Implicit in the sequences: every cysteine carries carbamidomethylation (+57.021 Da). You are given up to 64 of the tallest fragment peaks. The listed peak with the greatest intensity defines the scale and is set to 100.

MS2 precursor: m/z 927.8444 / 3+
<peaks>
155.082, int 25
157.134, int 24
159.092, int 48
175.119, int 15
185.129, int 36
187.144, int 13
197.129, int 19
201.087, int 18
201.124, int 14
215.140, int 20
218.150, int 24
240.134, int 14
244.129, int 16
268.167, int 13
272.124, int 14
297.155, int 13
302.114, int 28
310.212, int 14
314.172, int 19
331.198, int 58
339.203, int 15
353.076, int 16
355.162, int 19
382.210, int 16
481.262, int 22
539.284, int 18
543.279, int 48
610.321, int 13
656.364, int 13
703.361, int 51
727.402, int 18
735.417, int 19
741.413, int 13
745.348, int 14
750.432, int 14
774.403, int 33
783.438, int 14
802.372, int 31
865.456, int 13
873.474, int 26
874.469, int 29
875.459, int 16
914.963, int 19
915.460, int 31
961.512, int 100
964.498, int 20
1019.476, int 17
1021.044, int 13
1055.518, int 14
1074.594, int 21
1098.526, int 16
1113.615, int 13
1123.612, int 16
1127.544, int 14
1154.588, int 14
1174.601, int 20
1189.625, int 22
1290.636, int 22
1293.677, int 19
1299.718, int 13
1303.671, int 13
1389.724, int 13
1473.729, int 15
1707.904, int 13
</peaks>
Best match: ITLSPEQLRDLAAALDLPEGVYQLR
Confidence: 90%
Formula: C124H205N33O39
Theoretical neutral mass: 2780.5072 Da
Precursor mass error: +1.5 ppm
Backbone bonds with an ion: 6 of 24
Protein match: Phosphomannomutase (SPO0938, Q5LUW4)
Protein positions: 61-85
Species: Ruegeria pomeroyi
Assignments: y1 (175.119) | a2 (187.144) | b2-H2O (197.129) | b2 (215.140) | b3-H2O (310.212) | int(PEQ) (355.162) | y8++ (481.262) | y6 (735.417) | y8 (961.512) | y9 (1074.594) | y10 (1189.625)
Another precursor seems to contribute: LAEATAALIVGLADGYEHIVAPATTDAK, charge 3, m/z 927.83; its peaks: b2 (185.129) | y2 (218.150) | b3 (314.172) | y7 (703.361) | b8 (741.413) | y8 (774.403) | y9 (873.474) | y11 (1123.612)

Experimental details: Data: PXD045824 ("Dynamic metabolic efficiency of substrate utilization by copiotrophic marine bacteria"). Species listed for the study: Alteromonas macleodii and Ruegeria pomeroyi DSS-3. Recorded for this sample: strain: DSS-3; material: cells; medium: glucose + acetate. Digestion of the proteins employed trypsin. MS instrument: Orbitrap Fusion.